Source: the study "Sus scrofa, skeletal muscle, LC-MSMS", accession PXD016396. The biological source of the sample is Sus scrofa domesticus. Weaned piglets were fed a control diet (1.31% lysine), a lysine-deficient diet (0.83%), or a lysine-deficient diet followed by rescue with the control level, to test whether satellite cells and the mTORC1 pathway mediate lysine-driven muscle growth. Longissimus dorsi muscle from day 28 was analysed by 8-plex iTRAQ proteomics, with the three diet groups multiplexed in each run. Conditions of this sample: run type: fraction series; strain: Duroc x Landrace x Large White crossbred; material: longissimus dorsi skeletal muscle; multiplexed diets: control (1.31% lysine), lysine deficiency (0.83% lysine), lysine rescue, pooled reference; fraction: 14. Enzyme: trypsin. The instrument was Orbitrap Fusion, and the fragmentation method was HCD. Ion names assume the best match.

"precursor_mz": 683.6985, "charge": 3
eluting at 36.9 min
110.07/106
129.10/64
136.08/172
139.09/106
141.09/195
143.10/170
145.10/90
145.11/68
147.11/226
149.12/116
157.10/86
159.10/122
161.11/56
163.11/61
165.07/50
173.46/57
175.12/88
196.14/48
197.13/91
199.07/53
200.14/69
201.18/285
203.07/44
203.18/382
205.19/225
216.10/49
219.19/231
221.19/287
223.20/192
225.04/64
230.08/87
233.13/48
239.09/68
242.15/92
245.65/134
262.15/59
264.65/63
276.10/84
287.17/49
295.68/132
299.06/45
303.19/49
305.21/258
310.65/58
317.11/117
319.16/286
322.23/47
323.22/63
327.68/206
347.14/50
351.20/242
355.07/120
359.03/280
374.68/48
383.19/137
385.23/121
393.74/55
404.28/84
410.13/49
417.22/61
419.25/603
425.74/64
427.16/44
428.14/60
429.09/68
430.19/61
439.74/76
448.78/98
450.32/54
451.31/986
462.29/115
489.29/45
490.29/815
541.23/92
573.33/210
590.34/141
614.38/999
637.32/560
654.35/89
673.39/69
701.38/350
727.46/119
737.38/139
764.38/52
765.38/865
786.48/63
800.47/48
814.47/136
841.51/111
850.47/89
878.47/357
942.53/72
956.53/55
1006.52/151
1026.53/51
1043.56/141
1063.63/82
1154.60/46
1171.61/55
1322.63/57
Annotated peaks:
immonium Y	136.08
int(SD)	203.07
int(QS)	216.10
int(QI)	242.15
int(M(ox)Q)	276.10
int(SDN)	317.11
int(AM(ox)Q)	347.14
b1	419.25
y1	451.31
a2	462.29
b2	490.29
b3-CH4SO	573.33
y2	614.38
b3	637.32
b4-CH4SO	701.38
y3	727.46
a4	737.38
b4	765.38
y4	841.51
a5	850.47
b5	878.47
b6-CH4SO	942.53
y5	956.53
b6	1006.52
y6-NH3	1026.53
y6	1043.56
y7-NH3	1154.60
y7	1171.61
b9	1322.63
Peptide call: (itraq8)-NAM(ox)QIQSDNLYK(itraq8)
Reliability: 0.99
Molecular formula: C74[13C]14H145N23[15N]2O28S
Calculated monoisotopic mass: 2048.0822 Da
Error: -4.2 ppm
Intensity explained: 49%
Backbone bonds with an ion: 11 of 11
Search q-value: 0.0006
Neutral mass: 2048.074 Da
Order taken from the database: none